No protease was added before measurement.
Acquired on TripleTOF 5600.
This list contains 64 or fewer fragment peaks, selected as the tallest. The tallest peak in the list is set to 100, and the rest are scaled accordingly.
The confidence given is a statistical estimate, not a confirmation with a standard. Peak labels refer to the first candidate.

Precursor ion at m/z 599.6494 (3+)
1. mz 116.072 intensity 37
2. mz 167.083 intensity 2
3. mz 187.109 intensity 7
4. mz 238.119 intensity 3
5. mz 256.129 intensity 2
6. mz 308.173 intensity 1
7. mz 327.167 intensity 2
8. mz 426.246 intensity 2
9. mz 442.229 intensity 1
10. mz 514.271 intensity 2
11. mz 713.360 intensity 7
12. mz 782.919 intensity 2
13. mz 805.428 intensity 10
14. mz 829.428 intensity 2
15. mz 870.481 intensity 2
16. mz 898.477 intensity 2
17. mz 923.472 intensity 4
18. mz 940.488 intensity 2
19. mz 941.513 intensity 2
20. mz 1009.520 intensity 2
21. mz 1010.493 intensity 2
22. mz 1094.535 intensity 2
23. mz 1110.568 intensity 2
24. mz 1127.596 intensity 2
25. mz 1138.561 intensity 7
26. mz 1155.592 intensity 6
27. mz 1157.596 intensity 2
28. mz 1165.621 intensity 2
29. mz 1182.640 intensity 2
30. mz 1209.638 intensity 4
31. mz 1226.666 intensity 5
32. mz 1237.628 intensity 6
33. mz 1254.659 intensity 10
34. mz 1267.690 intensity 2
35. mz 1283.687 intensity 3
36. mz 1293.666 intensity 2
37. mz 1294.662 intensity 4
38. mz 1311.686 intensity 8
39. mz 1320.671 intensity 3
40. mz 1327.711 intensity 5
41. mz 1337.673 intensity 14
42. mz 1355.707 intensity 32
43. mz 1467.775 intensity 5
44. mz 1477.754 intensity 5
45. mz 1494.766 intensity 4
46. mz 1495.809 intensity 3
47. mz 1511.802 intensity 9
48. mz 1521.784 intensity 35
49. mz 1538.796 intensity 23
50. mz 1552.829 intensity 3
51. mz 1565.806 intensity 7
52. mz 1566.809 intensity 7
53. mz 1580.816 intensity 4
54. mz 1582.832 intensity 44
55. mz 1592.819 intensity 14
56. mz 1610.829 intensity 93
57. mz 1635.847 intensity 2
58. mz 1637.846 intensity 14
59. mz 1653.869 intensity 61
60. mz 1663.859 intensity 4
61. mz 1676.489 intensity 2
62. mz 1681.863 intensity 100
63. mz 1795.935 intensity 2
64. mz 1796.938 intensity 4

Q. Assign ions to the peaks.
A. y1 +P 116.072 | y2 +A 187.109 | y5 +PSA 442.229 | b4 426.246 | b7 +ASE 713.360 | b9 +AR 940.488 | b10(2+) +S 514.271 | b11 +Q 1155.592 | b12 +V 1254.659 | b13 +T 1355.707 | b16 +PSA 1610.829 | b17 +A 1681.863 | y4-18 327.167 | y16-18 1580.816 | b9-17 923.472 | b10-18 1009.520 | b10-17 1010.493 | b11-17 1138.561 | b12-17 1237.628 | b13-18 1337.673 | b15-18 1521.784 | b16-18 1592.819 | b17-18 1663.859 | a11 1127.596 | a12 1226.666 | a13 1327.711 | a16 1582.832 | a17 1653.869 | p 1796.938 | int PSA-18 238.119 | int PSA 256.129

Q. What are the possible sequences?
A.
- TPARASEARSQVTPSAAP, high

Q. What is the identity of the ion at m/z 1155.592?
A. m/z 1155.592: b11, the first 11 residues (TPARASEARSQ), charge 1+.

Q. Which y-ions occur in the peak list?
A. y1, y2 and y5.

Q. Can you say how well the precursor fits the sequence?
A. Against the calculated m/z of 599.6465, the error is +4.8 ppm.